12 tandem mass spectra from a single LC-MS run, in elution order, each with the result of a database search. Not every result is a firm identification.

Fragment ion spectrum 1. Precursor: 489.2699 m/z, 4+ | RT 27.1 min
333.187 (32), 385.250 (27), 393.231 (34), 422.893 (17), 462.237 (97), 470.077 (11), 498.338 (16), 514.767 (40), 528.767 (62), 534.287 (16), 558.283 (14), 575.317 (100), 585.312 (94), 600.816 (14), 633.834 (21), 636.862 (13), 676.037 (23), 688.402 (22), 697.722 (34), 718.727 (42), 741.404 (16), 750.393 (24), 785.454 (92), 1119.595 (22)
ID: VVEKPHNDHLPLLEASR [0.90]
Peak labels:
y3: 333.187
y4: 462.237
y5: 575.317
y6: 688.402
y7: 785.454
y7 2+: 393.231
b9 2+: 528.767
b10 2+: 585.312
b11 2+: 633.834
b11 3+: 422.893

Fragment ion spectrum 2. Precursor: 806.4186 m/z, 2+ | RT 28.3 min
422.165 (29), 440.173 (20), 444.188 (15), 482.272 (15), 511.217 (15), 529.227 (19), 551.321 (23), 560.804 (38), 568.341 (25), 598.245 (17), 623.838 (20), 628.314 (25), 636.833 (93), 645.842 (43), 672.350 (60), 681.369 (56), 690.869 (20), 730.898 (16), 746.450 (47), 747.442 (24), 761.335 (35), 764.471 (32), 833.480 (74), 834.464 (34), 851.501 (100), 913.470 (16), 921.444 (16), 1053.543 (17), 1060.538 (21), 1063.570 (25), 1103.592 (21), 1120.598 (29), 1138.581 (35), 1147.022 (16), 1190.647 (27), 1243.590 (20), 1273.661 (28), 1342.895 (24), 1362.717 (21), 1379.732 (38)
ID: QLKPTPVSPDGSTAVD [0.90]
Peak labels:
y8: 761.335
b5: 568.341
b7: 764.471
b8: 851.501
b10: 1063.570
b11: 1120.598
b11 2+: 560.804
b14: 1379.732
b5-NH3: 551.321
b7-H2O: 746.450
b7-NH3: 747.442
b8-H2O: 833.480
b8-NH3: 834.464
b11-NH3: 1103.592
b13-H2O 2+: 645.842
b14-NH3: 1362.717
b14-H2O 2+: 681.369
b15-H2O 2+: 730.898
PDGSTA internal: 529.227

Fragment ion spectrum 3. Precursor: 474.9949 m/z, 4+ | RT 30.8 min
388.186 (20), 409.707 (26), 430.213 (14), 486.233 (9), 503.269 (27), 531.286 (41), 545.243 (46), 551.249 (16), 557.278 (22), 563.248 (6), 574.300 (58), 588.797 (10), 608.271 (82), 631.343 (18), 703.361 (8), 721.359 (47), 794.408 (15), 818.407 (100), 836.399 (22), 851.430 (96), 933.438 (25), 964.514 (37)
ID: KYPGGAFDPLGYSK(+57.02)DPK [0.60] / KYPGGAFDPLGYSKD(+57.02)PK [0.05] / KYPGGAFDPLGYSKDPK(+57.02) [0.05]
The site of the modification is ambiguous.
Peak labels under the best match:
y5: 631.343
y6: 794.408
y7: 851.430
y8: 964.514
y9 2+: 531.286
y10 2+: 588.797
b5: 503.269
b6: 574.300
b8: 836.399
b9: 933.438
b5-NH3: 486.233
b6-NH3: 557.278
b7-H2O: 703.361
b15-H2O 2+: 818.407
SK(+57.02)D internal: 388.186
PGGAF internal: 430.213
YSK(+57.02)D internal: 551.249

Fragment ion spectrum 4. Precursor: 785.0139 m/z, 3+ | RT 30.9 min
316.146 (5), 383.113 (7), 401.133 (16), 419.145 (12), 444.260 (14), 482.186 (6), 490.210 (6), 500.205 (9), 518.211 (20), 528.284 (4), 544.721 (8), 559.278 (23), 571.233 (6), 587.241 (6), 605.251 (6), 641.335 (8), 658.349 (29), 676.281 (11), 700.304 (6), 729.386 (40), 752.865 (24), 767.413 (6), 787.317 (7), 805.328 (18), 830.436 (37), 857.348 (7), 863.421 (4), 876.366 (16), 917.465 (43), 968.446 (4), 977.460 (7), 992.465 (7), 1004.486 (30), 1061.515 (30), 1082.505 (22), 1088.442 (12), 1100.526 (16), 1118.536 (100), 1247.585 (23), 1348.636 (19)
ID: N(+0.98)SSEVSAEAETEGGSSTAVDEAPK [0.98]
Peak labels:
y5: 559.278
y6: 658.349
y7: 729.386
y8: 830.436
y9: 917.465
y10: 1004.486
y11: 1061.515
y12: 1118.536
y13: 1247.585
y14: 1348.636
b4: 419.145
b5: 518.211
b6: 605.251
b7: 676.281
b8: 805.328
b9: 876.366
y12-H2O: 1100.526
b4-H2O: 401.133
b5-H2O: 500.205
b6-H2O: 587.241
b8-H2O: 787.317
b11-H2O: 1088.442

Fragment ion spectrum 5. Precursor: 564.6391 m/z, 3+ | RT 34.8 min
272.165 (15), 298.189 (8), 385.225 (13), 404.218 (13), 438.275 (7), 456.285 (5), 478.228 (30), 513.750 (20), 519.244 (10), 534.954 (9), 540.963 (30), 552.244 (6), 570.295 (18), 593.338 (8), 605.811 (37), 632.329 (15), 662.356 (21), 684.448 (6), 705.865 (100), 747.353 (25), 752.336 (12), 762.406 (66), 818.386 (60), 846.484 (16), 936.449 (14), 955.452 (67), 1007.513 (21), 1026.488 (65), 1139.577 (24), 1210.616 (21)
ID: APLSLALAHADIDEAGK [0.99]
Peak labels:
y4: 404.218
y5: 519.244
y6: 632.329
y7: 747.353
y8: 818.386
y9: 955.452
y9 2+: 478.228
y10: 1026.488
y10 2+: 513.750
y11: 1139.577
y11 2+: 570.295
y12: 1210.616
y12 2+: 605.811
y13 2+: 662.356
y14 2+: 705.865
y15 2+: 762.406
y16 3+: 540.963

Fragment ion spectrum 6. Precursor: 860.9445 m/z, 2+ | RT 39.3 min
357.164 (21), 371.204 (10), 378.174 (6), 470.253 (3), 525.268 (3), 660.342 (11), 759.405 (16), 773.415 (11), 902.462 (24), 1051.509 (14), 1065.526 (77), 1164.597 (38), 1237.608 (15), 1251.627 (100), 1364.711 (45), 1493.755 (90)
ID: VQELSVYEINE(+14.02)LDR [0.35] / VQELSVYEINELD(+14.02)R [0.25] / VQELSVYE(+14.02)INELDR [0.20] / VQELSVYEINELDR(+14.02) [0.05]
The site of the modification is ambiguous.
Peak labels under the best match:
y6: 773.415
y7: 902.462
y8: 1065.526
y9: 1164.597
y10: 1251.627
y11: 1364.711
y12: 1493.755

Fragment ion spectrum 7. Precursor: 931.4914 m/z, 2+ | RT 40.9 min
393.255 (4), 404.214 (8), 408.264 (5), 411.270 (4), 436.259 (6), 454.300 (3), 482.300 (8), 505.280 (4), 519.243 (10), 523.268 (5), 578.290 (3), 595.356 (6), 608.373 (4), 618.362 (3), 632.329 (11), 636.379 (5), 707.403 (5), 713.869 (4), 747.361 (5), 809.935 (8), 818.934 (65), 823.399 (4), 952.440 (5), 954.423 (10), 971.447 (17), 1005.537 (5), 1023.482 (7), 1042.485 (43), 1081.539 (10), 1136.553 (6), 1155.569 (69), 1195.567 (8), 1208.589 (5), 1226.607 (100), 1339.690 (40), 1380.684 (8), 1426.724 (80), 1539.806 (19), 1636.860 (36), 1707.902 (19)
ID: GPAPLSLALAH(+15.99)ADIDEAGK [0.75]
Peak labels:
y4: 404.214
y5: 519.243
y6: 632.329
y7: 747.361
y9: 971.447
y10: 1042.485
y11: 1155.569
y11 2+: 578.290
y12: 1226.607
y13: 1339.690
y14: 1426.724
y14 2+: 713.869
y15: 1539.806
y16: 1636.860
y16 2+: 818.934
y17: 1707.902
b5: 436.259
b7: 636.379
y9-NH3: 954.423
y12-H2O: 1208.589
y16-H2O 2+: 809.935
b6-H2O: 505.280
b7-H2O: 618.362
a5: 408.264
PLSLA internal: 482.300

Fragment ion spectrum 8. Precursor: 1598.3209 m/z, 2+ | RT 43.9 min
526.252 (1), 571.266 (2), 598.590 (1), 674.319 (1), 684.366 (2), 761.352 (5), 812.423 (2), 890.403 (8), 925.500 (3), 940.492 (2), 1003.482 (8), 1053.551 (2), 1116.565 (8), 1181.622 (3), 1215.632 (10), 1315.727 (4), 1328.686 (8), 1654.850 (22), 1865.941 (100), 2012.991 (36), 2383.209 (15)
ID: IQAIQEELQQFPNPNEVVLLESNEQQR with an M+2 precursor [0.90]
Peak labels:
y5: 674.319
y6: 761.352
y7: 890.403
y8: 1003.482
y9: 1116.565
y10: 1215.632
y14: 1654.850
y16: 1865.941
y17: 2012.991
b7: 812.423
b8: 925.500
b9: 1053.551
b10: 1181.622
b11: 1328.686

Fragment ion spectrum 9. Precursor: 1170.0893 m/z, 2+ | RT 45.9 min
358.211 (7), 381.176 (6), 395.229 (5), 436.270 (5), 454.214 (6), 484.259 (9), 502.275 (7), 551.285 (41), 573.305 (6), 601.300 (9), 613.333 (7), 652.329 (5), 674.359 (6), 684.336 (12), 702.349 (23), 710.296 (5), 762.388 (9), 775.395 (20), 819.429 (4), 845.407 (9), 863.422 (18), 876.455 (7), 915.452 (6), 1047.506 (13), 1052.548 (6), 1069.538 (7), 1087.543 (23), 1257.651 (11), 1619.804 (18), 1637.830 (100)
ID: EAPVGFTPPQLDPNTPSPIFAGS [0.90]
Peak labels:
y4: 381.176
y8: 775.395
y9: 876.455
y11: 1087.543
y16: 1637.830
b6: 601.300
b7: 702.349
y6-H2O: 573.305
y11-H2O: 1069.538
y16-H2O: 1619.804
b7-H2O: 684.336
PIF internal: 358.211
PSPI internal: 395.229
PPQLD internal: 551.285
PSPIFA internal: 613.333

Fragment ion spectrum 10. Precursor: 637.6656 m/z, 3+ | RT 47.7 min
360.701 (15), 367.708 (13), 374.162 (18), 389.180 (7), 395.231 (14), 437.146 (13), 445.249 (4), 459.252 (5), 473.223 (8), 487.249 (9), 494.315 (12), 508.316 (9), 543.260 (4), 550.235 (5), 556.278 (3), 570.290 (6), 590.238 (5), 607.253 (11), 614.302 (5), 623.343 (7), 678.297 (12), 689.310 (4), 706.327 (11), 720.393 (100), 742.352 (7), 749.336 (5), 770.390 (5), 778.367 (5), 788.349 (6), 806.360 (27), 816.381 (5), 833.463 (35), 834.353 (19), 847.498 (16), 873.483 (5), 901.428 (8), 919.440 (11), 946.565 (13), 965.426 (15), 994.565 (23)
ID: W(+31.99)AM(+15.99)LGVAGMLLPEVFTK [0.85]
Peak labels:
y3: 395.231
y5: 623.343
y6: 720.393
y6 2+: 360.701
y8: 946.565
b3: 437.146
b4: 550.235
b5: 607.253
b6: 706.327
b9: 965.426
b5-CH4SO: 543.260
b8-CH4SO: 770.390
b8-H2O: 816.381
b9-CH4SO: 901.428

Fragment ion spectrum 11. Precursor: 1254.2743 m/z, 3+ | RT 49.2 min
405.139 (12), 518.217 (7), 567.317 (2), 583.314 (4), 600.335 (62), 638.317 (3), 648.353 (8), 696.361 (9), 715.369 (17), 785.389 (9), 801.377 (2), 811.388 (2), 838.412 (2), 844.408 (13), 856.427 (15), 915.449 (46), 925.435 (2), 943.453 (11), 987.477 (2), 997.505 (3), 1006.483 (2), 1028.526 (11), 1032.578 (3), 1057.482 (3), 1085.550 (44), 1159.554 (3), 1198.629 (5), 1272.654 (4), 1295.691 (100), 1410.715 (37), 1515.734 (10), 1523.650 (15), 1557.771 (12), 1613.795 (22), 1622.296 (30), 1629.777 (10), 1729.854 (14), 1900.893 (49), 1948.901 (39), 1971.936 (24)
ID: GEW(+31.99)LPGLASPDYLTGSLAGDNGFDPLGLAEDPENLK [0.40]
Peak labels:
y5: 600.335
y6: 715.369
y7: 844.408
y8: 915.449
y9: 1028.526
y10: 1085.550
y11: 1198.629
y12: 1295.691
y12 2+: 648.353
y13: 1410.715
y14: 1557.771
y18: 1900.893
y19: 1971.936
y32 2+: 1622.296
b3: 405.139
b4: 518.217
b7: 785.389
b8: 856.427
b9: 943.453
y5-NH3: 583.314
y32-NH3 2+: 1613.795
b8-H2O: 838.412
b9-H2O: 925.435

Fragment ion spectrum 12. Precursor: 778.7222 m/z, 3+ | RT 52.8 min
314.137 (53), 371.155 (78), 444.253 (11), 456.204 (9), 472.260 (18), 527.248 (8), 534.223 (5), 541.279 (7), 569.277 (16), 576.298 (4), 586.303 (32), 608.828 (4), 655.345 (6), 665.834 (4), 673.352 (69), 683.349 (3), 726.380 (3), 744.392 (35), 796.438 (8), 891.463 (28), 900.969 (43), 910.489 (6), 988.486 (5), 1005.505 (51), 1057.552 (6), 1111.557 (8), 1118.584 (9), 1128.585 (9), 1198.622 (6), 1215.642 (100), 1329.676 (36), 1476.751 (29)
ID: (+27.99)-GEVGYPGGIFNPLNFAPTQEAK [0.85]
Peak labels:
y5: 576.298
y6: 673.352
y7: 744.392
y8: 891.463
y9: 1005.505
y10: 1118.584
y11: 1215.642
y12: 1329.676
y13: 1476.751
y17 2+: 900.969
b3: 314.137
b4: 371.155
b5: 534.223
y6-H2O: 655.345
y7-H2O: 726.380
y9-NH3: 988.486
y11-NH3: 1198.622
IFNP internal: 472.260
PTQEA internal: 527.248
PGGIFN internal: 586.303

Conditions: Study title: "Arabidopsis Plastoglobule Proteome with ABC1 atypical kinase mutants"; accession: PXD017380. Sample organism: Arabidopsis thaliana. Sample details: strain: Col-0; time: 2.5 weeks growth; medium: soil, 16 hour photoperiod. The peptides come from proteins digested with trypsin. Tandem mass spectra were obtained on Q Exactive.